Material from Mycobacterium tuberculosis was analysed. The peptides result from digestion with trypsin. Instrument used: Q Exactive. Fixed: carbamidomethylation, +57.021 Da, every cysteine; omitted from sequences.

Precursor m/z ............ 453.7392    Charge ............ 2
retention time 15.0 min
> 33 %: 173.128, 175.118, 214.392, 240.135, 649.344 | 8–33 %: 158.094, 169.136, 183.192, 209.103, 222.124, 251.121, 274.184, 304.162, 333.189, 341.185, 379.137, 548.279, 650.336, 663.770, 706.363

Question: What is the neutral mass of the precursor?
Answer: 905.464 Da, obtained as 2 × (m/z − 1.00728).

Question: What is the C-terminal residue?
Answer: Arginine, i.e. R.

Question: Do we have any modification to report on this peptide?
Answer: Negative.

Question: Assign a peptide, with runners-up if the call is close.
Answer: EKTMIER
Assignment confidence: 95%

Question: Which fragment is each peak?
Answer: 175.118 [y1], 304.162 [y2], 548.279 [y4], 649.344 [y5], 158.094 [y1-NH3], 240.135 [b2-H2O], 341.185 [b3-H2O]

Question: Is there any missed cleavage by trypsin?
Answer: Yes: after K2 (1 in all).

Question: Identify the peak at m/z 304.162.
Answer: It is y2 at m/z 304.162: the last 2 residues (ER), charge 1+.

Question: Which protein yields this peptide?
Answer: Small ribosomal subunit protein uS7 (rpsG, P9WH29), residues 113 to 119.